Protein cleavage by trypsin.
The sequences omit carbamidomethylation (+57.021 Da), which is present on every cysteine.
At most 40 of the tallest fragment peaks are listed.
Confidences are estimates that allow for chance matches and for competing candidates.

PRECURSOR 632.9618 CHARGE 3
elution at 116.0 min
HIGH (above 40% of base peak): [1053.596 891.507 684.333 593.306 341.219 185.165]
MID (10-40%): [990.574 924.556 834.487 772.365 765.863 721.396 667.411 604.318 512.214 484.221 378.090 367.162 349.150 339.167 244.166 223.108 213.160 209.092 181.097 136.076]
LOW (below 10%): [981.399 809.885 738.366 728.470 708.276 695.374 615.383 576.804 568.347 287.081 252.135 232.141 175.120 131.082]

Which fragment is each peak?
mz,ion
175.12,y1 +R
232.14,y2 +G
593.31,y5 +PTY
721.40,y6 +K
834.49,y7 +L
891.51,y8 +G
990.57,y9 +V
604.32,y11²⁺ +GC
684.33,y12²⁺ +C
765.86,y13²⁺ +Y
209.09,b2 +[Gln->pyro-Glu]-QP
367.16,b4 +AS
349.15,b4-H2O
512.21,b5-H2O
181.10,a2
252.14,a3
339.17,a4
378.09,int. CGC
136.08,immonium Y

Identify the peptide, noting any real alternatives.
  [Gln->pyro-Glu]-QPASYCGCVGLKPTYGR	99%
Probably mixed in: IVEGSLVNIPPK/2 at m/z 633.38, with b2 213.16, y2 244.17, y3 341.22, y5 568.35, y6 667.41, y9 924.56, y10 1053.60